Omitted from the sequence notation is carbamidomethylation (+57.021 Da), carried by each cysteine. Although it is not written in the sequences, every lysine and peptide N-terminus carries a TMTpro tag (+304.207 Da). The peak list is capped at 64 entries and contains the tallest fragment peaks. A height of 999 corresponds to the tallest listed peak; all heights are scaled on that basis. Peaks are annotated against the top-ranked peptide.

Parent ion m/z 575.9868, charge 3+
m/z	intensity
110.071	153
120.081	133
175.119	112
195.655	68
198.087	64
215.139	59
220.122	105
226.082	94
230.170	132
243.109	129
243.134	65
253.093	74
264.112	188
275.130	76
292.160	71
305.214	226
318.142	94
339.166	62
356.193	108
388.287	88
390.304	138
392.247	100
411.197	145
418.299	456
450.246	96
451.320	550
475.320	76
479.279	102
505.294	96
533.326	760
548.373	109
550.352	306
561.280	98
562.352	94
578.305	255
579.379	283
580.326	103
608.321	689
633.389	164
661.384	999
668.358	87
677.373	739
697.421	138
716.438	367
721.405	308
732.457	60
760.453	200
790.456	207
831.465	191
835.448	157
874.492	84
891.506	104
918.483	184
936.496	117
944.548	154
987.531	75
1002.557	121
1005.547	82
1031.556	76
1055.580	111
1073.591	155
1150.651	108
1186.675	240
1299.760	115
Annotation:
mz,ion
175.119,y1 +R
450.246,y3 +QF
578.305,y4 +Q
677.373,y5 +V
790.456,y6 +I
891.506,y7 +T
1005.547,y8 +N
392.247,b1 +S
479.279,b2 +S
608.321,b3 +E
721.405,b4 +L
835.448,b5 +N
936.496,b6 +T
561.280,y4-NH3
987.531,y8-H2O
918.483,b6-H2O
580.326,a3
356.193,internal VQQ
120.081,immonium F
305.214,whole tag
Call: SSELNTIVQQFR
How sure: 0.99
Calculated mass: 1724.9382 Da
Mass error: +0.2 ppm
Matched intensity: 34%
Backbone bonds with an ion: 10 of 11
Organism: Mus musculus
Neutral mass: 1724.939 Da
Likely interfering peptide: IDQVNQLLELDHQK (4+, m/z 576.08): y1 451.320, b2 533.326, y2 579.379, b3 661.384, y3 716.438, b4 760.453, y4 831.465, b5 874.492, y5 944.548, b6 1002.557, y6 1073.591, y7 1186.675, y8 1299.760

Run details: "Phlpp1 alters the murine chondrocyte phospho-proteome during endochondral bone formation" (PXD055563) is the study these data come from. The sample is from Mus musculus. Sample conditions: material: chondrocytes; extract: total protein (unenriched); fraction: 07. Digest: trypsin. Spectra from Orbitrap Fusion Lumos.